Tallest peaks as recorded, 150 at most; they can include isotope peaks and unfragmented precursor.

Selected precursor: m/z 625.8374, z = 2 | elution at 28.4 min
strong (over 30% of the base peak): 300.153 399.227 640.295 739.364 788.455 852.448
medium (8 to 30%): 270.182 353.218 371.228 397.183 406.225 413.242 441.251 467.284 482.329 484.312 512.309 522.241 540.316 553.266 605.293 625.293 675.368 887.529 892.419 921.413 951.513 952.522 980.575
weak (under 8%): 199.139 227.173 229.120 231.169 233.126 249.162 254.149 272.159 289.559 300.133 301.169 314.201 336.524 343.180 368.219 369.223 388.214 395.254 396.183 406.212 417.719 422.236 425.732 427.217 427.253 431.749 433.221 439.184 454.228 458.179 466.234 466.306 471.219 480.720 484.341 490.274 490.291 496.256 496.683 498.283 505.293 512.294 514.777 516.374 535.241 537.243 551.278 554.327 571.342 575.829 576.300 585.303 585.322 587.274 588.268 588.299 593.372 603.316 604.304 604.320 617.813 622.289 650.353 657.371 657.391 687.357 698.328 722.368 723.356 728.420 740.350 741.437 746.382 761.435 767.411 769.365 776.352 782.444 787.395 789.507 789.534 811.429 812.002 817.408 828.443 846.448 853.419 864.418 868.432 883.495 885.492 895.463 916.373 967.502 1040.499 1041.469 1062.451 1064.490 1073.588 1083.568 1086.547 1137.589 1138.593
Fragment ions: 406.225: y4; 553.266: y5; 640.295: y6; 739.364: y7; 852.448: y8; 951.513: y9; 1137.589: y11; 300.153: b3; 399.227: b4; 512.309: b5; 388.214: y4-H2O; 576.300: y6-CH4SO; 622.289: y6-H2O; 675.368: y7-CH4SO; 417.719: y8-H2O++; 1073.588: y11-CH4SO; 593.372: b6-H2O; 1086.547: b11-H2O; 272.159: a3; 371.228: a4; 484.312: a5; 229.120: int(EV); 952.522: y9 M+1
Best hit: LGEVLVSM[+15.9949]SATK
Conf.: firm
Runners-up: n/a
Mods: oxidation on M8
Molecular formula: C53H95N13O19S
Theoretical neutral mass: 1249.6588 Da
Precursor error: +1.2 ppm
Matched intensity: 46%
Protein match: Putative outer membrane protein CC_0351 (CC_0351, Q9AB80)
Residues: 123-134
Taxon: Caulobacter vibrioides
Observed mass: 1249.660 Da

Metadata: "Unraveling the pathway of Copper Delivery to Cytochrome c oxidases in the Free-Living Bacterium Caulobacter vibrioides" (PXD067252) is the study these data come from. Material from Caulobacter vibrioides NA1000 was analysed. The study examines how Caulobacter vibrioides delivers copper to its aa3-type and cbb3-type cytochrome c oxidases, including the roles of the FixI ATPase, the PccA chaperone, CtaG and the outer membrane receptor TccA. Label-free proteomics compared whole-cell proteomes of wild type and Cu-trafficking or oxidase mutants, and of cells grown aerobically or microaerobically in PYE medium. Sample conditions: strain: NA1000; material: whole cells. Protease for the digest: trypsin. Note that the instrument was timsTOF Pro.